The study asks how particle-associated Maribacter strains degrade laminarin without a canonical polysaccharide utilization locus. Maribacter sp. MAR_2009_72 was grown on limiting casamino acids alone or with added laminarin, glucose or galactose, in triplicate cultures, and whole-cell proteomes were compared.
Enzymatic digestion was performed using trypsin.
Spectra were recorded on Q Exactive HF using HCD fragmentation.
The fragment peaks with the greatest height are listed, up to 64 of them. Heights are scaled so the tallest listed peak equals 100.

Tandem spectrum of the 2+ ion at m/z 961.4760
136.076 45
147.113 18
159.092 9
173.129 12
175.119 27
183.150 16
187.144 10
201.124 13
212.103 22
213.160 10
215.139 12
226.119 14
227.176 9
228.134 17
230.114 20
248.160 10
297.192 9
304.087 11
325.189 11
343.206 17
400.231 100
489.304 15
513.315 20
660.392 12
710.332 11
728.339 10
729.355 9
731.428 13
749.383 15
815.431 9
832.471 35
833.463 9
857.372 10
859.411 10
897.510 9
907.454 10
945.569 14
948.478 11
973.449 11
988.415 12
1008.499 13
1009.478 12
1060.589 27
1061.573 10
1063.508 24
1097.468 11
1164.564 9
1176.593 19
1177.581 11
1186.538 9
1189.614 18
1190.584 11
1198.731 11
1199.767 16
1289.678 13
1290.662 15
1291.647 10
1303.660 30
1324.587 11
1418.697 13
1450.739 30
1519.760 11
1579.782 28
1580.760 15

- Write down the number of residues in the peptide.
  17 residues long.

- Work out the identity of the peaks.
  * 400.231 = y_3+
* 832.471 = y_7+
* 1450.739 = y_12+
* 1303.660 = y_11+
* 1579.782 = y_13+
* 175.119 = y_1+
* 1060.589 = y_9+
* 212.103 = b_3-H2O+
* 513.315 = y_4+
* 230.114 = b_3+
* 1189.614 = y_10+
* 945.569 = y_8+
* 226.119 = internal PQ
* 731.428 = y_6+
* 660.392 = y_5+
* 215.139 = internal TI
* 325.189 = b_4-H2O+
* 187.144 = internal TI-CO
* 815.431 = y_7-NH3+

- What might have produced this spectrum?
  GATIEFNEDITAFIPQR, high, 90%

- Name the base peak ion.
  That peak, m/z 400.231, is y_3+: the last 3 residues (PQR), charge 1+.

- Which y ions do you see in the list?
  y1, y3, y4, y5, y6, y7, y8, y9, y10, y11, y12 and y13.